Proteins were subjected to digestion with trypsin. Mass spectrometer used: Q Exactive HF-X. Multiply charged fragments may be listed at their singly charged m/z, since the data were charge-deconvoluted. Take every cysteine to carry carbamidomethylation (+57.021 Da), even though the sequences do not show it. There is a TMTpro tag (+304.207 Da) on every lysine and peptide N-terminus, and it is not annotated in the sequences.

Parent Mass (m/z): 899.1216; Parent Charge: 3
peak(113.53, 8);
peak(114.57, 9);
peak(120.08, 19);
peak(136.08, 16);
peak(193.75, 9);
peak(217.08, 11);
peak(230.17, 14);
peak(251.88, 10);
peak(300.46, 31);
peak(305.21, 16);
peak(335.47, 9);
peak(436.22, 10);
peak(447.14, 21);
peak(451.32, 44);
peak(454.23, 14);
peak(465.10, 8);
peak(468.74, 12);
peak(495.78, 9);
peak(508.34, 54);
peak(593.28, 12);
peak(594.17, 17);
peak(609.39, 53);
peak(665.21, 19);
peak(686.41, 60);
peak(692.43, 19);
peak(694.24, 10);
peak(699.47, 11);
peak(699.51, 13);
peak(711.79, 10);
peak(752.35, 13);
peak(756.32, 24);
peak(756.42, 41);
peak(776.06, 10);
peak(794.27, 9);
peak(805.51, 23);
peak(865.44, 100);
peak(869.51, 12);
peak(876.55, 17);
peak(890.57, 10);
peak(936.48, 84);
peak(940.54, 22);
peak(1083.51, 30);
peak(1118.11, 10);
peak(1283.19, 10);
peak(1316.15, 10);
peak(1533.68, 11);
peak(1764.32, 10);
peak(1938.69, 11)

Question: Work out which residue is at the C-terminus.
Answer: K = lysine.

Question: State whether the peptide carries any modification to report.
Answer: Yes. Reportable: oxidation on M7 and oxidation on M16.

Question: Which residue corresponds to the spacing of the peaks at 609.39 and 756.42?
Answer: Gap 147.03: methionine (M) with oxidation, residue mass 147.04.

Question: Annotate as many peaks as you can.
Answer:
217.08: internal TD
305.21: tag ion
447.14: internal TDDD
451.32: y1
508.34: y2
609.39: y3
692.43: y4-CH4SO
752.35: b4
756.42: y4
805.51: y5-CH4SO
865.44: b5
869.51: y5
876.55: y6-CH4SO
936.48: b6
940.54: y6
1083.51: b7

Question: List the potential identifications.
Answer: ADCTIAM(+15.99)TDDDLLALM(+15.99)TGK, probability 0.99

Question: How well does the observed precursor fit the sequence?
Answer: Referenced to the computed m/z of 899.1210, the error is +0.7 ppm.

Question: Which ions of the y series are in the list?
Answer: y1, y2, y3, y4, y5 and y6.